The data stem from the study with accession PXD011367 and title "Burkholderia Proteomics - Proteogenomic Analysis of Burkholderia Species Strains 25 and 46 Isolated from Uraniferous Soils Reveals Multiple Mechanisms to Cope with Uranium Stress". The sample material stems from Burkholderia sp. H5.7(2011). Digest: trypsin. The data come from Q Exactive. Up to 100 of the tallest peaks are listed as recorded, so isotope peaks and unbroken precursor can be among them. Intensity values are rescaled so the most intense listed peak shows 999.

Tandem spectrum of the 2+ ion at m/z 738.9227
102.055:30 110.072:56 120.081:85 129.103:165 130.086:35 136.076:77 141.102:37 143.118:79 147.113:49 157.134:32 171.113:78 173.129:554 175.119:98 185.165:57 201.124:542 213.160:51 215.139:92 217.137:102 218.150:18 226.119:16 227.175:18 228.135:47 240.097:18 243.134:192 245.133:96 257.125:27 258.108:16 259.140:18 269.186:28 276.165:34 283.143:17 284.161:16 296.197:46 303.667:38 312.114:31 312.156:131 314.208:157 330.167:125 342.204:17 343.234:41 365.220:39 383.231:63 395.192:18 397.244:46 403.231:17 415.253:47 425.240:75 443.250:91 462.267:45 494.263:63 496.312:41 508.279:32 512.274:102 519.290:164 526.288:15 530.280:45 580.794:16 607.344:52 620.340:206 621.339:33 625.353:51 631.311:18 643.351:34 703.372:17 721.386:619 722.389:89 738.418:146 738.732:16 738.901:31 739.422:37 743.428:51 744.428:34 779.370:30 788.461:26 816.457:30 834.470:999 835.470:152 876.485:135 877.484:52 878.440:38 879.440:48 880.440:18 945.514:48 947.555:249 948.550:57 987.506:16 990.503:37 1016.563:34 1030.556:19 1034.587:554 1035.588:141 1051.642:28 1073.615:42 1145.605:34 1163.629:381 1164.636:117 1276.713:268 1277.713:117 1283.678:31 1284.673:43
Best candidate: TVLESIITTGSVTR (0.99)
Mods: none | Chemical formula: C63H113N17O23 | Theoretical neutral mass: 1475.8195 Da | Precursor mass error: +7.7 ppm | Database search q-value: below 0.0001 | Measured neutral mass: 1475.831 Da | Stretches of unproven order: T1-V2, S11-V12
Peak assignments:
| m/z | ion |
|---|---|
| 834.470 | y8 |
| 721.386 | y7 |
| 173.129 | a2 |
| 1034.587 | y10 |
| 201.124 | b2 |
| 1163.629 | y11 |
| 1276.713 | y12 |
| 947.555 | y9 |
| 620.340 | y6 |
| 243.134 | LE internal |
| 519.290 | y5 |
| 314.208 | b3 |
| 835.470 | y8 iso1 |
| 1035.588 | y10 iso1 |
| 312.156 | LES-H2O internal |
| 330.167 | LES internal |
| 1277.713 | y12 iso1 |
| 1164.636 | y11 iso1 |
| 512.274 | b5-H2O |
| 175.119 | y1 |
| 215.139 | IT internal |
| 443.250 | b4 |
| 722.389 | y7 iso1 |
| 425.240 | b4-H2O |
| 185.165 | VL-CO internal |
| 948.550 | y9 iso1 |
| 625.353 | b6-H2O |
| 213.160 | VL internal |
| 415.253 | a4 |
| 296.197 | b3-H2O |
| 530.280 | b5 |
| 462.267 | y4 |
| 276.165 | y2 |
| 621.339 | y6 iso1 |
| 816.457 | y8-H2O |
| 102.055 | immonium E |
| 227.175 | II internal |
| 259.140 | y2-NH3 |
| 703.372 | y7-H2O |
| 342.204 | VLE internal |